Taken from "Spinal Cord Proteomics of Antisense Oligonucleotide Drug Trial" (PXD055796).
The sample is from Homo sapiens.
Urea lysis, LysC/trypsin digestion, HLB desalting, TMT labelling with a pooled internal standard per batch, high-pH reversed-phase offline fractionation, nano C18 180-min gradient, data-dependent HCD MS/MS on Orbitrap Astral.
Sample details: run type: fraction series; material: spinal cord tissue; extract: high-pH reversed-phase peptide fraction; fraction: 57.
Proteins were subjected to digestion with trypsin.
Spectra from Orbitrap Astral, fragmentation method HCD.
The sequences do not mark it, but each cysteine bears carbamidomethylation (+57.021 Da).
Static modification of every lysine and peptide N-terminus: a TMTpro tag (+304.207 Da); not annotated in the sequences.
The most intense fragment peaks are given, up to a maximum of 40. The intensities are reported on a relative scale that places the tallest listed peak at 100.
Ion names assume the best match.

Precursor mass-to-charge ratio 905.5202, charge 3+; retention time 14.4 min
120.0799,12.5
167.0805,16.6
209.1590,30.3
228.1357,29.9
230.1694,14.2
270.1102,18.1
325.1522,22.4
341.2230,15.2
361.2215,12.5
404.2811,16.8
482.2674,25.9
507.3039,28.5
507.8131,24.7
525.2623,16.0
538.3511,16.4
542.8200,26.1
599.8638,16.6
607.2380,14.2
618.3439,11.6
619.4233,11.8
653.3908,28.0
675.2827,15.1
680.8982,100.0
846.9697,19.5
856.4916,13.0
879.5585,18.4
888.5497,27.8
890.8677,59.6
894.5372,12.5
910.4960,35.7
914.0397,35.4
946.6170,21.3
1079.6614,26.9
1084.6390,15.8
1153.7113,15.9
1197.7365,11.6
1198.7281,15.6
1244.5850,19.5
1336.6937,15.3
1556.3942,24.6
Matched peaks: 538.35: y(2), 507.30: b(6)++, 1084.64: b(7), 542.82: b(7)++, 1197.74: b(8), 680.90: b(9)++, 910.50: b(13)-NH3++, 120.08: immonium F
Proposed peptide: RPVVEQALYQFSNLLNSK
P(correct): 90%
Calculated monoisotopic mass: 2713.5412 Da; Bonds covered: 5 of 17; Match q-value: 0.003; Protein: Plexin-B2 (PLXNB2, O15031); Location: 1309-1326; Organism: Homo sapiens; Order not fixed by the main ion series: R1-Q6, Q10-N16, S17-K18